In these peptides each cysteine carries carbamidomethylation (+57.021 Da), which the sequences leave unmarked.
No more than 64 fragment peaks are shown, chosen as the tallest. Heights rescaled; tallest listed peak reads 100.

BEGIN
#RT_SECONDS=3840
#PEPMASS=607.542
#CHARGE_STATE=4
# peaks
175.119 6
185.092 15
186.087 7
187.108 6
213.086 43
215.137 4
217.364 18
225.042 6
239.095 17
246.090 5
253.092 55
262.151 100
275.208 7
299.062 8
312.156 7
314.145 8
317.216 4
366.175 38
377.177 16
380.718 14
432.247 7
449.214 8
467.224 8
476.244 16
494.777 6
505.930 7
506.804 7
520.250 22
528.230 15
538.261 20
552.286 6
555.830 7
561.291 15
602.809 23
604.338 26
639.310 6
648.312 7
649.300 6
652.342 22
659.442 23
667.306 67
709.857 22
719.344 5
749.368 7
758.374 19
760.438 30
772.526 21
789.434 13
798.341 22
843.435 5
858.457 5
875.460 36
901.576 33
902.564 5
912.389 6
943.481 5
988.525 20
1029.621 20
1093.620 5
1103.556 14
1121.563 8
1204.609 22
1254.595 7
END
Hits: {"DHITAEMNPDVTDIDGVKVDSR": "99%"}
Modified residues: none; Elemental formula: C100H163N29O39S; Matched intensity: 73%; Cleavages seen: 19 of 21; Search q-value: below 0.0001; Neutral mass: 2426.139 Da
Peak assignments: y1 (175.119), internal PD-CO (185.092), internal PD (213.086), internal IT (215.137), internal MN (246.090), b2 (253.092), y2 (262.151), internal PDV (312.156), b3 (366.175), y3 (377.177), y7++ (380.718), b4-H2O (449.214), b4 (467.224), y4 (476.244), y9++ (494.777), y14+++ (505.930), b5-H2O (520.250), internal PDVTD (528.230), b5 (538.261), y10++ (552.286), y11++ (602.809), y5 (604.338), a6 (639.310), b6-H2O (649.300), y12++ (652.342), b6 (667.306), y13++ (709.857), y14-H2O++ (749.368), y14++ (758.374), y7 (760.438), b7 (798.341), y8 (875.460), b8 (912.389), y9 (988.525), y10 (1103.556), y11 (1204.609)

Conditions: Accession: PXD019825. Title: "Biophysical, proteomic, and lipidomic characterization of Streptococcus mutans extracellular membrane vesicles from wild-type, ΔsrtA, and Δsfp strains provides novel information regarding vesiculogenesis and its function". The sample analysed here came from Streptococcus mutans serotype C. Recorded for this sample: material: cytoplasmic membrane; medium: Terleckyj defined medium; genotype: sfp deletion. Proteolysis: trypsin. Measured on Q Exactive HF.